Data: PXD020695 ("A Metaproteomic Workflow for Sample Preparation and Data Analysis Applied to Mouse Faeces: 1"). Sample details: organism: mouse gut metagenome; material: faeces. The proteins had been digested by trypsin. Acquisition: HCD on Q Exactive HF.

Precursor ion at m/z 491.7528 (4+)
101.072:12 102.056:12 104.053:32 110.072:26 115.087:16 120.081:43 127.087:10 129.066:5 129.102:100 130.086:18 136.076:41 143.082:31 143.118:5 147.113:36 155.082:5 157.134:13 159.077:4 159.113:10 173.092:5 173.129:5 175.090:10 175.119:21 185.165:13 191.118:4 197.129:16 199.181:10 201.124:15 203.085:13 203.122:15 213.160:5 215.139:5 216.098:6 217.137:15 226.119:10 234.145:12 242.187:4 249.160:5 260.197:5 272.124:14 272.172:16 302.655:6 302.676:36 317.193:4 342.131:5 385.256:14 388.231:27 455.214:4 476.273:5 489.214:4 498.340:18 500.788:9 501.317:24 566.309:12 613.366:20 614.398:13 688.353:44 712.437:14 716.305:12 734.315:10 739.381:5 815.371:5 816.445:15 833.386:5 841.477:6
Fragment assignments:
147.113 → y1
234.145 → y2
476.273 → y4
688.353 → y6
816.445 → y7
500.788 → y9^2
566.309 → y10^2
489.214 → b4
734.315 → b7
833.386 → b8
129.102 → y1-H2O
130.086 → y1-NH3
226.119 → b2-NH3
716.305 → b7-H2O
815.371 → b8-H2O
342.131 → PDE internal
455.214 → PDEL internal
102.056 → immonium E
104.053 → immonium M
Proposed sequence: KNDMTGSVMAIKPDELSK
Certainty: 0.99
Share of listed intensity explained: 36%
Neutral mass: 1962.982 Da
Residues whose order the peaks leave open: K1-M4, T5-S7, A10-I11, P13-D14, E15-L16